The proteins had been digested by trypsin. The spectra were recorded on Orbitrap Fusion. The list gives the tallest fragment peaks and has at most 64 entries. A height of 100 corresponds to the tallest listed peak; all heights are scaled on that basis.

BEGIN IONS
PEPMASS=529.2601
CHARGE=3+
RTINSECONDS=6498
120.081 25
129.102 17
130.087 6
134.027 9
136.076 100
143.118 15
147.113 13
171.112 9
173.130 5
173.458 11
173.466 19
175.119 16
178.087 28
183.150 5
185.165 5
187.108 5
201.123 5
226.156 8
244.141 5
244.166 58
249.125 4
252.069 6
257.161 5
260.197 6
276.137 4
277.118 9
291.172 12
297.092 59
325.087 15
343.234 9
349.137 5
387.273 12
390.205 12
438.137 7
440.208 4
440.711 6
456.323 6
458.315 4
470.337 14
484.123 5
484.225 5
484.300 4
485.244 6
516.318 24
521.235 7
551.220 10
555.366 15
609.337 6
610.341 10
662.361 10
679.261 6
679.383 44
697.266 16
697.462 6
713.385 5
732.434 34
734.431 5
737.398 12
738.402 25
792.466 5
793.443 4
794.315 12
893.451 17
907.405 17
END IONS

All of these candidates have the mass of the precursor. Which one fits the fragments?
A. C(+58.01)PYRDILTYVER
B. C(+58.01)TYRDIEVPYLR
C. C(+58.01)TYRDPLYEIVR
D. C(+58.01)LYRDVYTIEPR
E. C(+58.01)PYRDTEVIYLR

Option C.

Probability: 99%
Labelled peaks: a1 at 134.027; imm Y at 136.076; y1 at 175.119; y2-NH3 at 257.161; b5++ at 349.137; y3 at 387.273; y4 at 516.318; y10++ at 662.361; b5-H2O at 679.261; y5 at 679.383; b5 at 697.266; y6 at 792.466; b6 at 794.315; b7 at 907.405
Looks chimeric with: YC(+58.01)FEIVPK (2+, m/z 528.76): y1 at 147.113; y2 at 244.166; b2 at 325.087; y3 at 343.234; y4 at 456.323; y6 at 732.434; y7 at 893.451